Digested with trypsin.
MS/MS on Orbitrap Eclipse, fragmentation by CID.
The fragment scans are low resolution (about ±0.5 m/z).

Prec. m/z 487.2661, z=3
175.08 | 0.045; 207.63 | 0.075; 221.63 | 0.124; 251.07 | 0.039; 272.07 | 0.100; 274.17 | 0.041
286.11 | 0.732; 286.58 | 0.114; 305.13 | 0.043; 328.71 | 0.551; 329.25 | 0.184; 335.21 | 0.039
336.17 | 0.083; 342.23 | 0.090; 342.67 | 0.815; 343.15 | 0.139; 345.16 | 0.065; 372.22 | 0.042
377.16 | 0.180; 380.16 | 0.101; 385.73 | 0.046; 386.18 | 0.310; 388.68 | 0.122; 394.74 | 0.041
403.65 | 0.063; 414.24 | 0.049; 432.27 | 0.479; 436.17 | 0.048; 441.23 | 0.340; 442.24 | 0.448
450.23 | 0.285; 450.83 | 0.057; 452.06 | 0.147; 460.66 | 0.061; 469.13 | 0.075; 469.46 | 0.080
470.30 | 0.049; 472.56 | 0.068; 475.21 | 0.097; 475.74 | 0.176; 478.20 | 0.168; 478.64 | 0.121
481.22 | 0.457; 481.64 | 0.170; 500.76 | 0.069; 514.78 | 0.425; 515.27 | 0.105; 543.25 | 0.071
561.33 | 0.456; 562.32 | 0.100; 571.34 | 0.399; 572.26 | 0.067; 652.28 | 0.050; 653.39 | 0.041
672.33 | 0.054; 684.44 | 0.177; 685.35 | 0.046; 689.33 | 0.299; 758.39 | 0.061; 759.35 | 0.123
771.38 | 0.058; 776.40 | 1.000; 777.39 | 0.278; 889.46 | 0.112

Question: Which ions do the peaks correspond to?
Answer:
| m/z | ion |
|---|---|
| 175.08 | y1 |
| 274.17 | y2 |
| 432.27 | y4 |
| 561.33 | y5 |
| 689.33 | y6 |
| 345.16 | y6++ |
| 776.40 | y7 |
| 388.68 | y7++ |
| 889.46 | y8 |
| 442.24 | b1 |
| 221.63 | b1++ |
| 571.34 | b2 |
| 286.11 | b2++ |
| 684.44 | b3 |
| 342.67 | b3++ |
| 771.38 | b4 |
| 386.18 | b4++ |
| 450.23 | b5++ |
| 514.78 | b6++ |
| 672.33 | y6-NH3 |
| 336.17 | y6-H2O++ |
| 758.39 | y7-H2O |
| 759.35 | y7-NH3 |
| 441.23 | b5-H2O++ |
| 481.22 | p-H2O+++ |
| 562.32 | y5 M+1 |
| 572.26 | b2 M+1 |
| 685.35 | b3 M+1 |
| 777.39 | y7 M+1 |

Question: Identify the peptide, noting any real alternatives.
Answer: (+304.21)-HEISQEGTVR (confident, 99%)

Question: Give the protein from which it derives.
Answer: N-terminal of MaoC-like dehydratase domain-containing protein (KY5_1011c, A0A291Q2T3), residues 138 to 147.

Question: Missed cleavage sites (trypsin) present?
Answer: No missed sites.

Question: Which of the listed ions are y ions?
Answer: y1, y2, y4, y5, y6, y7 and y8.

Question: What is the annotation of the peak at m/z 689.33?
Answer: m/z 689.33 represents y6, namely the last 6 residues (QEGTVR), charge 1+.